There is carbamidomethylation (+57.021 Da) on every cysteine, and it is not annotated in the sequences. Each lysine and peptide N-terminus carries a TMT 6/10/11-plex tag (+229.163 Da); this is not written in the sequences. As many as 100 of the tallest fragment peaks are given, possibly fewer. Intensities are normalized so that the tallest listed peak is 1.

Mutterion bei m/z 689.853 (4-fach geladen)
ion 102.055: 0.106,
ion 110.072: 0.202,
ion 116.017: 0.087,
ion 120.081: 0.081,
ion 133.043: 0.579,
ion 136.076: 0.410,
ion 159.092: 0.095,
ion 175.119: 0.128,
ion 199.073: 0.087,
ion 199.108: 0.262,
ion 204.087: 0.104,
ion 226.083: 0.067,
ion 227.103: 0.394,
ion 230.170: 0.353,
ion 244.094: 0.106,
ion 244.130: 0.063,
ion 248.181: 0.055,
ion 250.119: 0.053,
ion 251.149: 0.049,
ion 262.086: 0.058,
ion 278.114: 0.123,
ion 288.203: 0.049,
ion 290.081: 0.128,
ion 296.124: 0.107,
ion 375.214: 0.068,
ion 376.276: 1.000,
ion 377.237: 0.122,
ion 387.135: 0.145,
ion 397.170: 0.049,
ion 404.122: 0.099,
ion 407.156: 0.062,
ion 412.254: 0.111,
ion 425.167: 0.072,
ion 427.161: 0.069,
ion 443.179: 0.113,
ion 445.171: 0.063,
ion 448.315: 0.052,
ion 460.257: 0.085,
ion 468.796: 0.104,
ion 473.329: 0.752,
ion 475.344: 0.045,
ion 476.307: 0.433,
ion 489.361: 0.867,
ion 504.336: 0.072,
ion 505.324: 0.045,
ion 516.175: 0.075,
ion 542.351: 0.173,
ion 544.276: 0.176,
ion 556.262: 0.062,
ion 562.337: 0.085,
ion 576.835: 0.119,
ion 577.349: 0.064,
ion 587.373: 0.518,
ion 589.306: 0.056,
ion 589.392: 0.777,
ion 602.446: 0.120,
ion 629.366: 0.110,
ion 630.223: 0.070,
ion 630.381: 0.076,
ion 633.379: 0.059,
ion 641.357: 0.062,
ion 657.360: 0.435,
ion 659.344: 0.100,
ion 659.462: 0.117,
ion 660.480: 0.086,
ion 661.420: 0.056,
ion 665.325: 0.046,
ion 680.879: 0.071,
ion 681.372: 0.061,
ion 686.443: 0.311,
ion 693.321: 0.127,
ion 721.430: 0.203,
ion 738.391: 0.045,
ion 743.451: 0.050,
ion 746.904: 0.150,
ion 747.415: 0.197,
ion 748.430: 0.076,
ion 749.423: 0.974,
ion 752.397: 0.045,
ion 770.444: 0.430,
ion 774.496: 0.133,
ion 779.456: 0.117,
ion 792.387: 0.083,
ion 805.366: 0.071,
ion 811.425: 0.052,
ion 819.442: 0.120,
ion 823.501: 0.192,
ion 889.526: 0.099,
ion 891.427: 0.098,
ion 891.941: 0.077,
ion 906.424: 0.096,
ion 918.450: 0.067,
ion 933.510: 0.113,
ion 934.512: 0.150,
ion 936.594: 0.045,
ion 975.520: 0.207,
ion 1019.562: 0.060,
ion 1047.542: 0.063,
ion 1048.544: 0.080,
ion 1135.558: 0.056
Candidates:
  FVLCPECENPETDLHVNPK [confident, 99%]
Calculated mass: 2755.3715 Da
Share of listed intensity explained: 59%
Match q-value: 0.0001
Source protein: Eukaryotic translation initiation factor 5 (Eif5, Q07205)
Neutral mass: 2755.383 Da
Residues whose order the peaks leave open: P5-E6, T12-D13
Assignments: 376.28 is y1; 473.33 is y2; 587.37 is y3; 686.44 is y4; 823.50 is y5; 412.25 is y5++; 936.59 is y6; 468.80 is y6++; 576.84 is y8++; 641.36 is y9++; 460.26 is y10+++; 746.90 is y11++; 811.43 is y12++; 377.24 is b1; 476.31 is b2; 589.39 is b3; 749.42 is b4; 975.52 is b6; 1135.56 is b7; 680.88 is y10-H2O++; 681.37 is y10-NH3++; 738.39 is y11-NH3++; 448.32 is a2; 721.43 is a4; 199.11 is internal PE-CO; 226.08 is internal EN-H2O; 227.10 is internal PE; 244.09 is internal EN; 251.15 is internal LH; 262.09 is internal EC-CO; 290.08 is internal EC; 387.14 is internal CPE; 404.12 is internal CEN; 443.18 is internal PETD; 516.18 is internal PECE; 556.26 is internal PETDL; 630.22 is internal PECEN; 693.32 is internal PETDLH; 102.06 is Imm-E; 110.07 is Imm-H; 120.08 is Imm-F; 133.04 is Imm-C(cam); 230.17 is intact tag

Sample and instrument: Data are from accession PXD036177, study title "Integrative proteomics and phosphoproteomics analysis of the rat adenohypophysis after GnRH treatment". Species sampled: Rattus norvegicus. Conditions of this sample: material: adenohypophysis; multiplexed conditions: negative control and GnRH (gonadorelin) treated. Digest: trypsin. For these measurements the instrument was Q Exactive HF and fragmentation was done by HCD.